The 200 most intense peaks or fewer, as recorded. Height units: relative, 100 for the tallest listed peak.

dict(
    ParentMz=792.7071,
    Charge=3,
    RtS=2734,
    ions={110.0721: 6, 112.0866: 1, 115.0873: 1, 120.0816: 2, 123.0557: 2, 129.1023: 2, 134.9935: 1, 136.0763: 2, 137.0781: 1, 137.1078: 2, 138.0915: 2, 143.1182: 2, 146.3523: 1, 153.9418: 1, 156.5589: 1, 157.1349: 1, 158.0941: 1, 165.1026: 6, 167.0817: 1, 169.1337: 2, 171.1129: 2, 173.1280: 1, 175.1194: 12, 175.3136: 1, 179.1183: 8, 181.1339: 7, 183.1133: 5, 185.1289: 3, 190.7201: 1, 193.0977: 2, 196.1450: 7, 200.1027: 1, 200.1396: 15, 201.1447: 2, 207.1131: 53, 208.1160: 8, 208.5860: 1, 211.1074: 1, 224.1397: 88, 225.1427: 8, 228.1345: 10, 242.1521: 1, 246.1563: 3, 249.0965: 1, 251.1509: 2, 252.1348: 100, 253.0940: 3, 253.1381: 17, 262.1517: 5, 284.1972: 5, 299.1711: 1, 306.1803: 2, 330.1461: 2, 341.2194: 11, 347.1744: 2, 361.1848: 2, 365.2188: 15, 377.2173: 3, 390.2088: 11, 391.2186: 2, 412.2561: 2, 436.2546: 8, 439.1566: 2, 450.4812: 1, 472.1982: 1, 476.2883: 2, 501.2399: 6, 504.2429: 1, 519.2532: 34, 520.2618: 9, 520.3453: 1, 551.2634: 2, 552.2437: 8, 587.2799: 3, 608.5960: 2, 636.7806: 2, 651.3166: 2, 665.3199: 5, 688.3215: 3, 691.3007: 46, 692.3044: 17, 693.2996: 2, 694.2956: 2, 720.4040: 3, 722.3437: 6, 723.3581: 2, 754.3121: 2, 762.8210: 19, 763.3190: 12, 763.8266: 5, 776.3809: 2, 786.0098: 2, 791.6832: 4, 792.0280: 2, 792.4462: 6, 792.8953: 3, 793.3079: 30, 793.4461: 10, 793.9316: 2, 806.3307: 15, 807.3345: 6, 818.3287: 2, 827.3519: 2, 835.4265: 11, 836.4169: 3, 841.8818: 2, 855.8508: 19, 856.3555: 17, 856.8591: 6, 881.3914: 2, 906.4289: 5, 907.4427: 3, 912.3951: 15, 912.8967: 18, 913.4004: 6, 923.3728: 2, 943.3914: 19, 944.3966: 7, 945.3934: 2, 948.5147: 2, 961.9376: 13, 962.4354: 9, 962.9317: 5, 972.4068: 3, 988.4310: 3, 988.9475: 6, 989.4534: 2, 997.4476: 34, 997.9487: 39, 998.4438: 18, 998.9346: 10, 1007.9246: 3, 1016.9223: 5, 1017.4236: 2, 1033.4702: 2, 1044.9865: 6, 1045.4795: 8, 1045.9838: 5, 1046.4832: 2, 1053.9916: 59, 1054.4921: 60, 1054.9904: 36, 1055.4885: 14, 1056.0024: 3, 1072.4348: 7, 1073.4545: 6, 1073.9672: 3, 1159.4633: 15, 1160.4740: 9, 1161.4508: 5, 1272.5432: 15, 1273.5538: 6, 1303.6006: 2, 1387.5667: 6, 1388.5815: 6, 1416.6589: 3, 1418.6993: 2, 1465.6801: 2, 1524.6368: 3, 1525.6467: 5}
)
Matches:
- (ac)-NLIAVLGEHDLSEHDGDEQSR: firm, 99%
Mods: acetylation on the N-terminus
Formula: C98H154N30O39
Theoretical neutral mass: 2375.0989 Da
Precursor mass error: +0.2 ppm
Source protein: Coagulation factor VII (F7, P08709)
Residues: 263-283
Organism: Homo sapiens
Observed mass: 2375.099 Da
Interpreted peaks: b2-H2O = 252.1348 | y19(2+) iso1 = 1054.4921 | y19(2+) = 1053.9916 | y6 = 691.3007 | y18(2+) iso1 = 997.9487 | y19(2+) iso2 = 1054.9904 | y18(2+) = 997.4476 | y4 = 519.2532 | y8 = 943.3914 | y15(2+) = 855.8508 | y13(2+) = 762.8210 | y18(2+) iso2 = 998.4438 | y16(2+) iso1 = 912.8967 | b2-H2O iso1 = 253.1381 | y15(2+) iso1 = 856.3555 | y6 iso1 = 692.3044 | y11 = 1272.5432 | y16(2+) = 912.3951 | y10 = 1159.4633 | b3-H2O = 365.2188 | y7 = 806.3307 | y19(2+) iso3 = 1055.4885 | y17(2+) = 961.9376 | y1 = 175.1194 | y13(2+) iso1 = 763.3190 | int AVLG = 341.2194 | y3 = 390.2088 | y10 iso1 = 1160.4740 | y17(2+) iso1 = 962.4354 | b4-H2O = 436.2546 | y19-H2O(2+) iso1 = 1045.4795 | y8 iso1 = 944.3966 | y9 = 1072.4348 | y19-H2O(2+) = 1044.9865 | y12 = 1387.5667 | y11 iso1 = 1273.5538 | y15(2+) iso2 = 856.8591 | y12 iso1 = 1388.5815 | y4-H2O = 501.2399 | y7 iso1 = 807.3345 | y18-NH3(2+) = 988.9475 | y16(2+) iso2 = 913.4004 | imm(H) = 110.0721 | y13(2+) iso2 = 763.8266 | y2 = 262.1517 | y17(2+) iso2 = 962.9317 | int IAV = 284.1972 | y19-H2O(2+) iso2 = 1045.9838 | int IA = 185.1289 | y13 = 1524.6368 | y18-H2O(2+) = 988.4310 | int HD = 253.0940 | int AV = 171.1129 | int GEHD = 439.1566 | y19-H2O(2+) iso3 = 1046.4832 | y18-NH3(2+) iso1 = 989.4534 | y13-NH3(2+) = 754.3121 | y8 iso2 = 945.3934 | y12(2+) = 694.2956 | y11(2+) = 636.7806 | int AV-CO = 143.1182 | y14(2+) = 827.3519 | y14-H2O(2+) = 818.3287 | y8(2+) = 472.1982 | a2 = 242.1521 | y1-NH3 = 158.0941 | int IA-CO = 157.1349 | imm(R-NH3) = 112.0866

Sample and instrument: The sample derives from Homo sapiens. Digest: trypsin. MS2 fragmentation method: HCD.